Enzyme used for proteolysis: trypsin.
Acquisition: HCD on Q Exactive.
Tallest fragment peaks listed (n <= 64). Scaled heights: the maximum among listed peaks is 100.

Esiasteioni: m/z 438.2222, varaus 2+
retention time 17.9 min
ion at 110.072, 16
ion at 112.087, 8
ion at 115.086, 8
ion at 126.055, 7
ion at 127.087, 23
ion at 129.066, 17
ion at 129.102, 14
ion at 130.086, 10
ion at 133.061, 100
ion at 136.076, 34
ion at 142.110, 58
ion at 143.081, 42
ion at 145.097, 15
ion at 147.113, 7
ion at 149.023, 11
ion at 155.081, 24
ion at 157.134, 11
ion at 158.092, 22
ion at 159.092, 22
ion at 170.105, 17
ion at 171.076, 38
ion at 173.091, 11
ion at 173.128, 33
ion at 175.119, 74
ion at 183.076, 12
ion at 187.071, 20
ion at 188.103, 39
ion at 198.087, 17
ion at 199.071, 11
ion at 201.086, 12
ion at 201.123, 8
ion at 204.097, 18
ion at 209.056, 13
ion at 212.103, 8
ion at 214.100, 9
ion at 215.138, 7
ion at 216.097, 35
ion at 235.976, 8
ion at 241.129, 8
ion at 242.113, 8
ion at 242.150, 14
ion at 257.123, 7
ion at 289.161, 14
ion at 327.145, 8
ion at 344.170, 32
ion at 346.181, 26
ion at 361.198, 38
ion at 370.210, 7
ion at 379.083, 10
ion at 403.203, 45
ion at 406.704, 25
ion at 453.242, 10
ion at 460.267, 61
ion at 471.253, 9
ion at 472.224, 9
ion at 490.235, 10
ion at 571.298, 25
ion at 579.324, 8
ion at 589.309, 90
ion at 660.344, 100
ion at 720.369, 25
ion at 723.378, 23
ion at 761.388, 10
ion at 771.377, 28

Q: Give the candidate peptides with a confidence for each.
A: NTAEVWR
Conf.: 99%

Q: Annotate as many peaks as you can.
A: 660.344 is y5; 589.309 is y4; 175.119 is y1; 460.267 is y3; 188.103 is a2; 361.198 is y2; 216.097 is b2; 344.170 is y2-17; 571.298 is y4-18; 158.092 is y1-17; 159.092 is immonium W; 198.087 is b2-18; 199.071 is b2-17; 761.388 is y6; 112.087 is immonium R-17

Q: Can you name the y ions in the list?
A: y1, y2, y3, y4, y5 and y6.